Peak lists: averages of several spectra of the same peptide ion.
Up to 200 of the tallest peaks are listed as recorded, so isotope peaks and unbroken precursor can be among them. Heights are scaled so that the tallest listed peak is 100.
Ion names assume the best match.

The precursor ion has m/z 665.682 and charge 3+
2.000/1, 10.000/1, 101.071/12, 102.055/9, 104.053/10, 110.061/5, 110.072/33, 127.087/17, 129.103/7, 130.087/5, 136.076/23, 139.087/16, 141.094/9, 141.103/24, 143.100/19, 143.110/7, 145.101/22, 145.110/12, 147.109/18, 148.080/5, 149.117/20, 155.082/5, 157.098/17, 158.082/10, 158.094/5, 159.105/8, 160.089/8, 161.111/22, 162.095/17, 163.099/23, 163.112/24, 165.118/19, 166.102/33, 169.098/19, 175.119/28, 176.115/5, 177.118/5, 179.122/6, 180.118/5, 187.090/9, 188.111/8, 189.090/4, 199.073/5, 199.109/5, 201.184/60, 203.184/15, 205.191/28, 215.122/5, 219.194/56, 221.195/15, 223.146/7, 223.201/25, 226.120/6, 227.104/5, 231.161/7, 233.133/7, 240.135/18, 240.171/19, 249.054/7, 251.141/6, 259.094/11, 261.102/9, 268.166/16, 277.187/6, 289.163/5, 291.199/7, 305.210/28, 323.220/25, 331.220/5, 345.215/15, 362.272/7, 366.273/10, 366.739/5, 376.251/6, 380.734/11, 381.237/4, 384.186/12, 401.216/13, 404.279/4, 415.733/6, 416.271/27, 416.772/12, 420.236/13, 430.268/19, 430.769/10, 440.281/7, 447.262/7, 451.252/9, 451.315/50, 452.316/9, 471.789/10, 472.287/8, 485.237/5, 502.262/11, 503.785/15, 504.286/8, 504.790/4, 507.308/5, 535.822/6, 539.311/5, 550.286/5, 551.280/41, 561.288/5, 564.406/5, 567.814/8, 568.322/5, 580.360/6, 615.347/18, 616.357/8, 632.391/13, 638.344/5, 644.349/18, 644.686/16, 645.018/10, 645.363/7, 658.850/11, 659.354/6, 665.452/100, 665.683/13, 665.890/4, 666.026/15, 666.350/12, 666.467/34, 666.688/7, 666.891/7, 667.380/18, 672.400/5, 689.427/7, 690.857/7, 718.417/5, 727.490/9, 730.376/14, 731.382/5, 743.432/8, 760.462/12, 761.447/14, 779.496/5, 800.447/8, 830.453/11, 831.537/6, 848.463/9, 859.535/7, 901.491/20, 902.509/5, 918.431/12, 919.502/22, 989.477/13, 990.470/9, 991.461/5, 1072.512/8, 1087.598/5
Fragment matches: 175.119 y1 | 401.216 y3 | 502.262 y4 | 615.347 y5 | 730.376 y6 | 918.431 y8 | 989.477 y9 | 231.161 b1^2 | 689.427 b3 | 345.215 b3^2 | 760.462 b4 | 380.734 b4^2 | 859.535 b5 | 430.268 b5^2 | 503.785 b6^2 | 539.311 b7^2 | 567.814 b8^2 | 690.857 b10^2 | 158.094 y1-NH3 | 384.186 y3-NH3 | 485.237 y4-NH3 | 1072.512 y10-CH4SO | 672.400 b3-NH3 | 743.432 b4-NH3 | 831.537 a5 | 644.349 p-CH4SO^3 | 665.683 p^3 | 102.055 E immonium | 104.053 M immonium | 305.210 intact tag | 381.237 b4^2 13C | 430.769 b5^2 13C | 504.286 b6^2 13C | 504.790 b6^2 13C2 | 568.322 b8^2 13C | 616.357 y5 13C | 644.686 p-CH4SO^3 13C | 645.018 p-CH4SO^3 13C2 | 645.363 p-CH4SO^3 13C3 | 666.026 p^3 13C | 666.350 p^3 13C2 | 666.688 p^3 13C3 | 731.382 y6 13C | 990.470 y9 13C | 991.461 y9 13C2
Suggested sequence: (itraq8)-RVEAVM(ox)AGMDITPER
Match probability: 0.99
Modifications: an iTRAQ 8-plex tag on the N-terminus and oxidation on M6 | Bond coverage: 12 of 14 | From protein: Putative ABC transporter arginine-binding protein 2 (artI, P30859) | Location: 80-94

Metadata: Sampled organism(s): Escherichia coli. Fragmentation used: HCD.